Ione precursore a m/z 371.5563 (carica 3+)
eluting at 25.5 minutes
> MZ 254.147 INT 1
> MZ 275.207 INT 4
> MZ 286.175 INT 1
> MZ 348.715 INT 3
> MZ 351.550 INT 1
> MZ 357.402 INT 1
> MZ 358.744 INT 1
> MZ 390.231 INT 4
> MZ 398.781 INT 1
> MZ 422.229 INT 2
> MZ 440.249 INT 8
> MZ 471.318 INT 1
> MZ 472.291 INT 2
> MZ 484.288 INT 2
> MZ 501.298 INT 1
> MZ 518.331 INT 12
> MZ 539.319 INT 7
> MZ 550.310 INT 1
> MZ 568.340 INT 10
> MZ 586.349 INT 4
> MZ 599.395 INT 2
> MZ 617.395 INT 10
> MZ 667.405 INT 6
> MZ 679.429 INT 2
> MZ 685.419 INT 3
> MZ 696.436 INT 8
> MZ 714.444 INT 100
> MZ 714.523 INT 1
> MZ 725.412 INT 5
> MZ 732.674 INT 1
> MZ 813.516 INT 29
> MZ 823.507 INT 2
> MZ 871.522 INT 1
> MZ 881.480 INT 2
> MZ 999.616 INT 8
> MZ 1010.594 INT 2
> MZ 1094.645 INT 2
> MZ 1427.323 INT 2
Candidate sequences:
1. (ac)-ASVVPVKDKK (99%)
Modifications: acetylation on the N-terminus
Chemical formula: C50H89N13O15
Monoisotopic mass: 1111.6601 Da
Matched intensity: 77%
Protein: Isoform 2 of ATP synthase F(0) complex subunit f, mitochondrial (ATP5MF, P56134-2)
Organism: Homo sapiens
Precursor neutral mass: 1111.647 Da
Residues the ladder does not order: S2-V3
Peak labels: 275.207 -> y2; 286.175 -> int(SVV); 390.231 -> y3; 440.249 -> int(PVKD); 501.298 -> y4-NH3; 518.331 -> y4; 568.340 -> int(PVKDK); 617.395 -> y5; 696.436 -> y6-H2O; 714.444 -> y6; 813.516 -> y7; 999.616 -> y9

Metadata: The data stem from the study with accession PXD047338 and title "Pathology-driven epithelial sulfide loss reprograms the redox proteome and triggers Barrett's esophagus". Material from Homo sapiens was analysed. The sample: material: esophageal biopsy. Protease for the digest: trypsin. The experiment used timsTOF Pro 2 as its mass spectrometer.